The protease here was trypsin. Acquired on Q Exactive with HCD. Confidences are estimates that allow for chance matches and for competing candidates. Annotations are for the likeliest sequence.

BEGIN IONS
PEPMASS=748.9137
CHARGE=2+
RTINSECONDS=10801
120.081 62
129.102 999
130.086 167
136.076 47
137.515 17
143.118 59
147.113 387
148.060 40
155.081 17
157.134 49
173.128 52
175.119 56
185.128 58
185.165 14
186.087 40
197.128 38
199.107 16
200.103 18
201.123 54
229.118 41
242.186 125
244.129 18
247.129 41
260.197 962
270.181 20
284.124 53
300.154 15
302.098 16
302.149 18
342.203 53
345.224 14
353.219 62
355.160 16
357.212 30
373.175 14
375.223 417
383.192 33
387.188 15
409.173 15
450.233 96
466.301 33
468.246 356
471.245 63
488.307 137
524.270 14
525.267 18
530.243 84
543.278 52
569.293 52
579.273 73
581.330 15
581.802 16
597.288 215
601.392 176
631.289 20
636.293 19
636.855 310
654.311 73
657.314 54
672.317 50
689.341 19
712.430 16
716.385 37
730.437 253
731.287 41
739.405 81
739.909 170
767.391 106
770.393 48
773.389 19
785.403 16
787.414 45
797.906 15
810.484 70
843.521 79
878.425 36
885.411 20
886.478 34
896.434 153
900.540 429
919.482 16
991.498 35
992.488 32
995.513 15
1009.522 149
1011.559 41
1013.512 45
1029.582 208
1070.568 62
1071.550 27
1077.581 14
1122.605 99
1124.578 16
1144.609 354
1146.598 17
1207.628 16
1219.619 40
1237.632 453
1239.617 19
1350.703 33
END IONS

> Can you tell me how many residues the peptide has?
A total of 13 residues.

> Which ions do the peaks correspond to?
147.113 = y1 +K | 260.197 = y2 +L | 375.223 = y3 +D | 488.307 = y4 +I | 601.392 = y5 +L | 730.437 = y6 +E | 843.521 = y7 +I | 900.540 = y8 +G | 1029.582 = y9 +E | 1144.609 = y10 +D | 636.855 = y11(2+) +K | 353.219 = b3 +(pyro)-QIK | 468.246 = b4 +D | 597.288 = b5 +E | 654.311 = b6 +G | 767.391 = b7 +I | 896.434 = b8 +E | 1009.522 = b9 +L | 1122.605 = b10 +I | 1237.632 = b11 +D | 1350.703 = b12 +L | 129.102 = y1-H2O | 130.086 = y1-NH3 | 242.186 = y2-H2O | 357.212 = y3-H2O | 712.430 = y6-H2O | 450.233 = b4-H2O | 579.273 = b5-H2O | 636.293 = b6-H2O | 878.425 = b8-H2O | 992.488 = b9-NH3 | 1219.619 = b11-H2O | 197.128 = a2 | 569.293 = a5 | 739.909 = precursor-H2O(2+) | 201.123 = int(ID-CO) | 229.118 = int(ID) | 244.129 = int(KD) | 300.154 = int(EGI) | 302.098 = int(DEG) | 342.203 = int(LID) | 471.245 = int(ELID)

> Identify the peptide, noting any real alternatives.
(pyro)-QIKDEGIELIDLK - 99%

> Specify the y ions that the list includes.
y1, y2, y3, y4, y5, y6, y7, y8, y9, y10 and y11.

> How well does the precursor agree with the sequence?
Calculated m/z: 748.9140; error: -0.4 ppm.

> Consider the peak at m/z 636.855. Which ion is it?
m/z 636.855 is y11(2+): the last 11 residues (KDEGIELIDLK), charge 2+.

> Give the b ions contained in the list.
b3, b4, b5, b6, b7, b8, b9, b10, b11 and b12.